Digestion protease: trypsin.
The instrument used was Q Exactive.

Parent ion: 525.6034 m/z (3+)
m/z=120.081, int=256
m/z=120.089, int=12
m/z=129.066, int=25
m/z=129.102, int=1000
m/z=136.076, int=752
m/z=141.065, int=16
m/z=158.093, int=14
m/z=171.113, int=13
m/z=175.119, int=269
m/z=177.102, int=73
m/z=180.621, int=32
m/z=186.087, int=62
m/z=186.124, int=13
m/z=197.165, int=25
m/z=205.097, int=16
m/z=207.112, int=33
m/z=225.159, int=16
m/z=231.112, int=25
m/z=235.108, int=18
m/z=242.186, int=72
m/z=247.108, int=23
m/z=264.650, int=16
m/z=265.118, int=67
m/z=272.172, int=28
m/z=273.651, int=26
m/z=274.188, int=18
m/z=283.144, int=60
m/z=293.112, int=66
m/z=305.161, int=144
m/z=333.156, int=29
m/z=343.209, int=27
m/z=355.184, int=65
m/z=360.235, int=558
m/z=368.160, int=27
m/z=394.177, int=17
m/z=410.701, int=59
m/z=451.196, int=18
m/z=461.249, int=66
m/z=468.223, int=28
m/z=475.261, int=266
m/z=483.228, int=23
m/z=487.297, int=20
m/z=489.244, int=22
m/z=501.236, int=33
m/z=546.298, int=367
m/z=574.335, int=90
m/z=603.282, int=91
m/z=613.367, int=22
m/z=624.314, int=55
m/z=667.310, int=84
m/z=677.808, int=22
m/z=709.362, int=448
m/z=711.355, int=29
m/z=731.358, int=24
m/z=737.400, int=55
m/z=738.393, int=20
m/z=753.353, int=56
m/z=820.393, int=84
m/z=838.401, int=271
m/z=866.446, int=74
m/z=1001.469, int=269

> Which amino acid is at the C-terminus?
It is arginine (R).

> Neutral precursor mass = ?
The neutral mass is 1573.788 Da, from (m/z − 1.00728) × 3.

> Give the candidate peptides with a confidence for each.
LKGAGFYEYADGKR, 0.99

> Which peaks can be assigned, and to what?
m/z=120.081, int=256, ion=Imm-F
m/z=120.089, int=12, ion=?
m/z=129.066, int=25, ion=internal-GA
m/z=129.102, int=1000, ion=?
m/z=136.076, int=752, ion=Imm-Y
m/z=141.065, int=16, ion=?
m/z=158.093, int=14, ion=y1-NH3
m/z=171.113, int=13, ion=?
m/z=175.119, int=269, ion=y1
m/z=177.102, int=73, ion=internal-GF-CO
m/z=180.621, int=32, ion=y3++
m/z=186.087, int=62, ion=internal-GAG
m/z=186.124, int=13, ion=internal-KG
m/z=197.165, int=25, ion=?
m/z=205.097, int=16, ion=internal-GF
m/z=207.112, int=33, ion=internal-YA-CO
m/z=225.159, int=16, ion=b2-NH3
m/z=231.112, int=25, ion=?
m/z=235.108, int=18, ion=internal-YA
m/z=242.186, int=72, ion=b2
m/z=247.108, int=23, ion=?
m/z=264.650, int=16, ion=y5-H2O++
m/z=265.118, int=67, ion=internal-YE-CO
m/z=272.172, int=28, ion=?
m/z=273.651, int=26, ion=y5++
m/z=274.188, int=18, ion=?
m/z=283.144, int=60, ion=?
m/z=293.112, int=66, ion=internal-YE
m/z=305.161, int=144, ion=?
m/z=333.156, int=29, ion=internal-GAGF
m/z=343.209, int=27, ion=y3-NH3
m/z=355.184, int=65, ion=y6++
m/z=360.235, int=558, ion=y3
m/z=368.160, int=27, ion=internal-GFY
m/z=394.177, int=17, ion=?
m/z=410.701, int=59, ion=y7-H2O++
m/z=451.196, int=18, ion=?
m/z=461.249, int=66, ion=?
m/z=468.223, int=28, ion=?
m/z=475.261, int=266, ion=y4
m/z=483.228, int=23, ion=?
m/z=487.297, int=20, ion=?
m/z=489.244, int=22, ion=?
m/z=501.236, int=33, ion=y8++
m/z=546.298, int=367, ion=y5
m/z=574.335, int=90, ion=b6
m/z=603.282, int=91, ion=y10++
m/z=613.367, int=22, ion=?
m/z=624.314, int=55, ion=?
m/z=667.310, int=84, ion=y12++
m/z=677.808, int=22, ion=?
m/z=709.362, int=448, ion=y6
m/z=711.355, int=29, ion=?
m/z=731.358, int=24, ion=y13++
m/z=737.400, int=55, ion=b7
m/z=738.393, int=20, ion=b7 13C
m/z=753.353, int=56, ion=?
m/z=820.393, int=84, ion=y7-H2O
m/z=838.401, int=271, ion=y7
m/z=866.446, int=74, ion=b8
m/z=1001.469, int=269, ion=y8

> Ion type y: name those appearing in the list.
y1, y3, y4, y5, y6, y7, y8, y10, y12 and y13.

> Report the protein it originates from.
Fatty acid oxidation complex subunit alpha (fadJ, A0A045IX35), residues 599 to 612.

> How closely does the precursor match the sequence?
Referenced to the computed m/z of 525.6036, the error is -0.3 ppm.